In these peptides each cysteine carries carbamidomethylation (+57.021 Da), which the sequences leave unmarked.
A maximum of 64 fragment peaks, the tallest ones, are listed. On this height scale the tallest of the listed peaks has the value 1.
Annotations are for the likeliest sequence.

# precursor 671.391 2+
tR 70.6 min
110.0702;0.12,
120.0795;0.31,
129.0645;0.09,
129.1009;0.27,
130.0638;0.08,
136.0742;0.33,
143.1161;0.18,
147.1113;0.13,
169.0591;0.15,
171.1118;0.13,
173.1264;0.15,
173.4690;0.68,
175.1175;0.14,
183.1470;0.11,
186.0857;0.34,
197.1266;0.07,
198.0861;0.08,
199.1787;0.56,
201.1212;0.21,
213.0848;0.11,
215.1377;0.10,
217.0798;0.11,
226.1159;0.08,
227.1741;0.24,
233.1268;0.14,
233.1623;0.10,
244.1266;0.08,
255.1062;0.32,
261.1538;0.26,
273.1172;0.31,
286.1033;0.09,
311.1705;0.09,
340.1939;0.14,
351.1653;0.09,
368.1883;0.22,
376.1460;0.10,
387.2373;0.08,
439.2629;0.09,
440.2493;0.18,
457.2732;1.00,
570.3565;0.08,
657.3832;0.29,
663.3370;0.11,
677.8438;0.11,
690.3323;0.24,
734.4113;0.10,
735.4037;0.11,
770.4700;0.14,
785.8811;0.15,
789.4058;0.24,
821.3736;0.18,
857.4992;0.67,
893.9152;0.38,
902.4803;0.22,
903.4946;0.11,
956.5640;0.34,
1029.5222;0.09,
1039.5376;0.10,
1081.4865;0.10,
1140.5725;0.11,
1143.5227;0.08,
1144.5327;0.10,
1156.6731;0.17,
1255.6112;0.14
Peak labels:
147.1113,y1
261.1538,y2
457.2732,y4
570.3565,y5
657.3832,y6
770.4700,y7
857.4992,y8
956.5640,y9
1156.6731,y11
186.0857,b2
273.1172,b3
129.1009,y1-H2O
244.1266,y2-NH3
439.2629,y4-H2O
440.2493,y4-NH3
169.0591,b2-NH3
255.1062,b3-H2O
368.1883,b4-H2O
311.1705,int PVN
Proposed sequence: GQSLVSLSLPVNK, 99%
Monoisotopic mass: 1340.7664 Da
Intensity explained: 41%
Cleavages seen: 10 of 12
Source protein: Complement C3-like protein (ROHU_021248, A0A498MZG2)
Protein positions: 419-431
Organism: Labeo rohita
Neutral mass: 1340.767 Da

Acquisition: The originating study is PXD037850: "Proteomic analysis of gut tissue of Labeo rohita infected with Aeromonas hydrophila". The sample analysed here came from Labeo rohita. Experimental condition: material: intestine tissue; treatment: vehicle (PBS injection); time: 48 hours post infection. Digested with trypsin. Spectra were recorded on Orbitrap Fusion using HCD fragmentation.